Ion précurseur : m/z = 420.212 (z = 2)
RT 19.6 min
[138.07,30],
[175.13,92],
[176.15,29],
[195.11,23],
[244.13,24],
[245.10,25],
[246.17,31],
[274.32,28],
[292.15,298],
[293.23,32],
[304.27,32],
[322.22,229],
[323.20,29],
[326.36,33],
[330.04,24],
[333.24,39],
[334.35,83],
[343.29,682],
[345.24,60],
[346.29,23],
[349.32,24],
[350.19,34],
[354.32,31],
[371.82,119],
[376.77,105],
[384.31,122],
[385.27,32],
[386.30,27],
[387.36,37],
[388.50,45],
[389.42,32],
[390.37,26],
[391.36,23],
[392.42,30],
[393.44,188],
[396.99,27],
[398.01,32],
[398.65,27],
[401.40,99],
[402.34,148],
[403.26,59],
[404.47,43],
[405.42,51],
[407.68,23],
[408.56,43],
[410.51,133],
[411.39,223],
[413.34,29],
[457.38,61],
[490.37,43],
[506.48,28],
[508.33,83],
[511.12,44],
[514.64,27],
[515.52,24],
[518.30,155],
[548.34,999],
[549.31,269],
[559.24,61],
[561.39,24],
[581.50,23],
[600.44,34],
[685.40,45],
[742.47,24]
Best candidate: PGHPEFR (98%)
Intensity explained: 57% | Bonds covered: 5 of 6 | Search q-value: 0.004 | Cleavage: one end was not made by the enzyme
What each peak is:
mz,ion
548.34,y4
343.29,y5²⁺
292.15,b3
549.31,y4 13C
322.22,y2
411.39,precursor-H2O²⁺
518.30,b5
371.82,y6²⁺
175.13,y1
334.35,y5-H2O²⁺
685.40,y5
742.47,y6

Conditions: Species sampled: Mycobacterium tuberculosis variant bovis BCG. The digestion used trypsin. MS instrument: LTQ Orbitrap Velos Pro. Expect fragment mass errors of up to 0.5 m/z.